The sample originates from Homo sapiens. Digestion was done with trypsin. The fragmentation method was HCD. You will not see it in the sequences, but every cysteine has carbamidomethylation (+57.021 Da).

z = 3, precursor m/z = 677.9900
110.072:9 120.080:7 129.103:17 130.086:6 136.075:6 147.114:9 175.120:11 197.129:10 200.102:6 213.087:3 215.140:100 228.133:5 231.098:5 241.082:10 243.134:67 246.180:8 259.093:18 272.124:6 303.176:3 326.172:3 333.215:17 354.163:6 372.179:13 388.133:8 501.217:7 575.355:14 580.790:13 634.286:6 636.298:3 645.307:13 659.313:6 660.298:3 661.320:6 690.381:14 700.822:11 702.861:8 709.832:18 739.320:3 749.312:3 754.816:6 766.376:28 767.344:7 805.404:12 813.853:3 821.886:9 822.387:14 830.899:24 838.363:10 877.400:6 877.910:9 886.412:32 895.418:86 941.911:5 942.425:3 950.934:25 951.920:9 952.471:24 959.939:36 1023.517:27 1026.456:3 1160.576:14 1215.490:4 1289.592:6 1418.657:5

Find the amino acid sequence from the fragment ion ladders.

The precursor at m/z 677.9900, charge 3+, has a neutral mass of 2030.948 Da.

The y ladder begins at 19.018 (water plus a proton) and is read from the C-terminus:
y1 147.114: +128.096 = K
y2 246.180: +99.066 = V
y3 333.215: +87.035 = S
y5 575.355: +242.140 = possibly E + L/I, or K + N (order not shown)
y6 690.381: +115.026 = D
y7 805.404: +115.023 = D
y8 952.471: +147.067 = F
y9 1023.517: +71.046 = A
y10 1160.576: +137.059 = H
y12 1418.657: +258.081 = a gap consistent with E + E
What is left from the last y ion to MH+: 613.30 = a gap (residues unknown)

Reading the b ions from the N-terminus, with a proton (1.007) as the start:
b2 243.134: +242.127 = possibly E + L/I, or K + N (order not shown)
b3 372.179: +129.045 = E
b4 501.217: +129.038 = E

Across the two ladders, b 501.217 to the complement of y 1418.657: 113.09 = L/I

So far the sequence reads [gap 242.127]EEL[gap 258.081]HAFDD[gap 242.140]SVK, with masses in place of the unread parts. L = Leu or Ile.

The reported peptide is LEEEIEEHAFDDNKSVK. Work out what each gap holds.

Gap 242.127 -> LE (242.127)
Gap 258.081 -> EE (258.085)
Gap 242.140 -> NK (242.138)
The whole peptide comes to 2030.943 Da, against 2030.948 measured.

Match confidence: very strong
Assigned peaks: 110.072 imm H | 120.080 imm F | 129.103 y1-H2O+ | 130.086 y1-NH3+ | 147.114 y1+ | 215.140 a2+ | 231.098 internal-EE-CO | 241.082 internal-EE-H2O | 243.134 b2+ | 246.180 y2+ | 259.093 internal-EE | 333.215 y3+ | 354.163 b3-H2O+ | 372.179 b3+ | 388.133 internal-EEE | 501.217 b4+ | 575.355 y5+ | 580.790 y10++ | 636.298 y11-H2O++ | 645.307 y11++ | 690.381 y6+ | 700.822 y12-H2O++ | 709.832 y12++ | 766.376 y13++ | 805.404 y7+ | 821.886 y14-H2O++ | 822.387 y14-NH3++ | 830.899 y14++ | 886.412 y15-H2O++ | 895.418 y15++ | 950.934 y16-H2O++ | 952.471 y8+ | 959.939 y16++ | 1023.517 y9+ | 1160.576 y10+ | 1289.592 y11+ | 1418.657 y12+